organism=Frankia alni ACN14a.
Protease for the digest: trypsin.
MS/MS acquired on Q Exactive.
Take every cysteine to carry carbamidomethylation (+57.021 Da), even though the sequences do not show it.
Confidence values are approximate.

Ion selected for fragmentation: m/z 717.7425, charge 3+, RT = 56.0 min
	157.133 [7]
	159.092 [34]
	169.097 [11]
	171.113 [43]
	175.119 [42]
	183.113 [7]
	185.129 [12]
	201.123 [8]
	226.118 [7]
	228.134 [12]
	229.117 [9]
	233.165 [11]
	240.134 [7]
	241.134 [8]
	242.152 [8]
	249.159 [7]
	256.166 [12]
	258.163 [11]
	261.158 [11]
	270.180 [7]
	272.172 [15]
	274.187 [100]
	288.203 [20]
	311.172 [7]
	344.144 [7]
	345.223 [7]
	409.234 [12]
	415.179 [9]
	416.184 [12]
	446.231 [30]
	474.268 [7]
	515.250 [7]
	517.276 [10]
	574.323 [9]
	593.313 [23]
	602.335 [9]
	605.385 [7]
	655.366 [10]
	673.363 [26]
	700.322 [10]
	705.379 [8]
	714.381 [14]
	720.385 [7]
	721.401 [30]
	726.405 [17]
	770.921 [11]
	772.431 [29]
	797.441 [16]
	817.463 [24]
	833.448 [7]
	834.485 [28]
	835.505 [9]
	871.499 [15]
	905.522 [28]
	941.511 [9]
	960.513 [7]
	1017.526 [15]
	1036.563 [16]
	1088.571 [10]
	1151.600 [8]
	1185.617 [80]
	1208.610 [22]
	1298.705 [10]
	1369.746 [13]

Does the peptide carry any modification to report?
None.

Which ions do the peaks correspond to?
b2: 171.113
y1: 175.119
internal PAG: 226.118
internal GLA: 242.152
internal VVG: 256.166
b3: 270.180
y2: 272.172
y3: 409.234
y11^2: 593.313
y5: 655.366
y6: 726.405
y7: 797.441
b10-H2O: 835.505
y19^2: 941.511
y8: 960.513
y9: 1017.526
y10: 1088.571
y11: 1185.617
y12: 1298.705
y13: 1369.746

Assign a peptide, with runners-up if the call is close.
AVVGTGLAIALPAGYAAFVHPR (almost certain)

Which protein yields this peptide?
Deoxyuridine 5'-triphosphate nucleotidohydrolase (dut, Q0RP06), residues 80 to 101.

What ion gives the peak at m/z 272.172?
It is y2 at m/z 272.172: the last 2 residues (PR), charge 1+.

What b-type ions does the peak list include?
b2 and b3.